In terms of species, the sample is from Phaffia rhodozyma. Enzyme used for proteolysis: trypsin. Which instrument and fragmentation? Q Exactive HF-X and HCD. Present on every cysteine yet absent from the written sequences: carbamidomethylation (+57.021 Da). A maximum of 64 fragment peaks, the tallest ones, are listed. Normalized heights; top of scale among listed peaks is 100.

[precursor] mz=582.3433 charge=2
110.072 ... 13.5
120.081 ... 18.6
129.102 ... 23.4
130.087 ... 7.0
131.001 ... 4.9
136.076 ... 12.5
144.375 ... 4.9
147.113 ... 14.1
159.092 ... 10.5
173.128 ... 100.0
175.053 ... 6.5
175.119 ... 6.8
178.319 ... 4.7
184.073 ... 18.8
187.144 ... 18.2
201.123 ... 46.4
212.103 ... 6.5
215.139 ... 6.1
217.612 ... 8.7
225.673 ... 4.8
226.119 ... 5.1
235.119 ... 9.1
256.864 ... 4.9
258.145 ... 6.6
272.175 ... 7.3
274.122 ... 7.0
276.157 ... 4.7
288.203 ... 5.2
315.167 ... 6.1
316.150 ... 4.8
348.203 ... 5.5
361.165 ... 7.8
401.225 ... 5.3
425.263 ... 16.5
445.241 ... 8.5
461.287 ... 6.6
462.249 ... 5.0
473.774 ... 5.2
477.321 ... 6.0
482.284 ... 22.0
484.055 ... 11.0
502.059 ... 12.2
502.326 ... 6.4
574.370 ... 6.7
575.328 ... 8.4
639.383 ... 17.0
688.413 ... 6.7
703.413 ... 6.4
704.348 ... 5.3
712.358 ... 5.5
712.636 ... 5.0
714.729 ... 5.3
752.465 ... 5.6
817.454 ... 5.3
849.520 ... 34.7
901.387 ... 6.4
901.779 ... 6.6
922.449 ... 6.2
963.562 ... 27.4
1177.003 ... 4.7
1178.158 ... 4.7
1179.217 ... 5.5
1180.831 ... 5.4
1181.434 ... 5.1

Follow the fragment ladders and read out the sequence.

The precursor at m/z 582.3433 with charge 2+ has a neutral mass of 1162.672 Da.

Beginning at water plus a proton (19.018), read the y ions from the C-terminus:
y1 147.113: +128.095 = K
y2 276.157: +129.044 = E
y4 502.326: +226.169 = tentatively L/I + L/I
y5 639.383: +137.057 = H
y6 752.465: +113.082 = L/I
y7 849.520: +97.055 = P
y8 963.562: +114.042 = N
Taking the last y ion from MH+ leaves 200.12 = tentatively L/I + S, or T + V, order unknown

With a proton (1.007) as the starting point, the b ladder from the N-terminus reads:
b2 201.123: +200.116 = tentatively L/I + S, or T + V, order unknown
b3 315.167: +114.044 = N

Putting the steps together: <gap 200.116>NPLH<gap 226.169>EK. This is not a full sequence. Mass does not tell L from I, so L stands for either.

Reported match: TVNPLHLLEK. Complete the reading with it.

TV weighs 200.116, for the gap of 200.116.
LL weighs 226.168, for the gap of 226.169.
Whole peptide: calculated 1162.671 Da, measured 1162.672.

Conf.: 99%
Assigned peaks:
y(1): 147.113
y(2): 276.157
y(4): 502.326
y(5): 639.383
y(6): 752.465
y(7): 849.520
y(7)²⁺: 425.263
y(8): 963.562
y(8)²⁺: 482.284
b(2): 201.123
b(3): 315.167
y(1)-H2O: 129.102
y(1)-NH3: 130.087
y(2)-H2O: 258.145
y(8)-NH3²⁺: 473.774
a(2): 173.128
NP internal: 212.103
PLH internal: 348.203
PLHL internal: 461.287
NPLH internal: 462.249
LHLL internal: 477.321
PLHLL internal: 574.370
PLHLLE internal: 703.413
Imm-H: 110.072